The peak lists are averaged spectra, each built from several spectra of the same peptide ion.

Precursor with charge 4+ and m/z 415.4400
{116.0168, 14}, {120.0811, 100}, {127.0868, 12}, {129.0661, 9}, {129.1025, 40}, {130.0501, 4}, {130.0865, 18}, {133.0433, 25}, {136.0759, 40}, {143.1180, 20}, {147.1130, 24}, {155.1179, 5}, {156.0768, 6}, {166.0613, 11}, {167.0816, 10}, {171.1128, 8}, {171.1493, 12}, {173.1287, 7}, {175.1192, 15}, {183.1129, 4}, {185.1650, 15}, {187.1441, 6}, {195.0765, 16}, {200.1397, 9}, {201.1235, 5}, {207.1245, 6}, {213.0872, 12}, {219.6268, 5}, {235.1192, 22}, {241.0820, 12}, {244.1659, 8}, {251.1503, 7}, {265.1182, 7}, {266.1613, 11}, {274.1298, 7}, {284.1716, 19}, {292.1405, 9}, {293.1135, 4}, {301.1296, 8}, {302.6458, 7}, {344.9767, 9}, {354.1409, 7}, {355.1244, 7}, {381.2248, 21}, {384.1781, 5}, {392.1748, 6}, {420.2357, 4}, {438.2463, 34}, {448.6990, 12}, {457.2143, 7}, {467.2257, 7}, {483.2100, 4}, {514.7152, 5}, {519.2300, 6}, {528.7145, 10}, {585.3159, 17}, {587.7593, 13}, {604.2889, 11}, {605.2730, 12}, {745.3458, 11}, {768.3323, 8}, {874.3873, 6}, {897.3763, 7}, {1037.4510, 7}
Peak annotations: {"y(1) +K": 147.1130, "y(2) +H": 284.1716, "y(3) +P": 381.2248, "y(4) +G": 438.2463, "y(4)^2": 219.6268, "y(5) +F": 585.3159, "y(6) +C(+57.02)": 745.3458, "y(7) +E": 874.3873, "y(8) +Y": 1037.4510, "y(8)^2": 519.2300, "y(9)^2 +H": 587.7593, "y(9)^3": 392.1748, "y(1)-H2O": 129.1025, "y(1)-NH3": 130.0865, "y(2)-H2O": 266.1613, "y(4)-H2O": 420.2357, "b(2)-NH3": 241.0820, "b(3)-H2O": 354.1409, "b(3)-NH3": 355.1244, "b(4)-H2O": 467.2257, "b(5)-H2O": 604.2889, "b(5)-NH3": 605.2730, "b(5)-H2O^2": 302.6458, "b(6)-NH3": 768.3323, "b(6)-H2O^2": 384.1781, "b(7)-NH3": 897.3763, "b(7)-H2O^2": 448.6990, "b(8)-H2O^2": 528.7145, "internal PH-CO": 207.1245, "internal PH": 235.1192, "internal IH": 251.1503, "internal YE-CO": 265.1182, "internal GPH": 292.1405, "internal YE": 293.1135, "internal HY": 301.1296, "imm(F)": 120.0811, "imm(C(cam))": 133.0433, "imm(Y)": 136.0759}
Candidate peptides:
* QENIHYEC(+57.02)FGPHK, probability 0.99
Chemical formula: C73H103N21O22S; Theoretical neutral mass: 1657.7307 Da; Share of listed intensity explained: 70%; Backbone bonds with an ion: 9 of 12; Protein match: Flavohemoprotein (hmp, P24232); Order not shown by the fragments: Q1-I4

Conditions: Source organism: Escherichia coli. Fragmentation | HCD.